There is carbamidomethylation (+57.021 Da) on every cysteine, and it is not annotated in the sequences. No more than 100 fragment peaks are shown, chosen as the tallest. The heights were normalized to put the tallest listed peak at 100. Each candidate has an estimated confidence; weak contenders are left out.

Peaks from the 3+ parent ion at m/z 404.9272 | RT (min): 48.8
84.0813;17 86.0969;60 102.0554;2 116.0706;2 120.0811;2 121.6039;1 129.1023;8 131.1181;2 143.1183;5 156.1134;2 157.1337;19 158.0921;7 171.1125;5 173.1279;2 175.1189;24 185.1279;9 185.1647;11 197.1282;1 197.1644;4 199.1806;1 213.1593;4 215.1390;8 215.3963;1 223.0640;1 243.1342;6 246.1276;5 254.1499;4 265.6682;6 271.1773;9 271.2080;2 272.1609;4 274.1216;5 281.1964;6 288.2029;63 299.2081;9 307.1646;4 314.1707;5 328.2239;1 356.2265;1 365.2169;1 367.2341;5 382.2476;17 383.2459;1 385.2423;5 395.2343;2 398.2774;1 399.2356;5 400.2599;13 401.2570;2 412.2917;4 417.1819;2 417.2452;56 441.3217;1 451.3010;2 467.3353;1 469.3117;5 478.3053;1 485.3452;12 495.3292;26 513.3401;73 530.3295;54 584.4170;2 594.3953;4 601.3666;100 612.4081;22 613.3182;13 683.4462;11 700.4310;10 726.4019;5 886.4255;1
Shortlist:
  KGLTLVALELR [confident]
Molecular formula: C55H101N15O15 | Error: -0.3 ppm | Intensity explained: 88% | Backbone bonds with an ion: 8 of 10 | Protein's organism: Frankia alni | Measured neutral mass: 1211.760 Da | Order taken from the database: K1-L3
Interpreted peaks:
imm(K-NH3) 84.0813
imm(L/I) 86.0969
imm(E) 102.0554
internal-GL-CO 143.1183
internal-AL-CO 157.1337
y1-NH3 158.0921
internal-GL 171.1125
y1 175.1189
internal-AL 185.1279
internal-LV-CO 185.1647
internal-LT-H2O 197.1282
internal-LV 213.1593
internal-LT 215.1390
internal-LE 243.1342
internal-GLT-H2O 254.1499
y4++ 265.6682
y2-NH3 271.1773
internal-GLT 272.1609
b3-H2O 281.1964
y2 288.2029
b3 299.2081
internal-ALE 314.1707
internal-LTL 328.2239
b4-H2O 382.2476
internal-GLTL 385.2423
y3-H2O 399.2356
b4 400.2599
y3 417.2452
a5 485.3452
b5-H2O 495.3292
b5 513.3401
y4 530.3295
a6 584.4170
b6-H2O 594.3953
y5 601.3666
b6 612.4081
b7 683.4462
y6 700.4310

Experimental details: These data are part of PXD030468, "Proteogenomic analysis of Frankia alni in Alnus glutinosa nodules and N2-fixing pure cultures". Species: Frankia alni. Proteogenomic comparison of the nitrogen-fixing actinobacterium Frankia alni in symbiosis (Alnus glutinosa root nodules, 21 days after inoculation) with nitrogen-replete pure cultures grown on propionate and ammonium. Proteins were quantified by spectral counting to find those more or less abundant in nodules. Cleavage enzyme: trypsin. Measured on Q Exactive HF.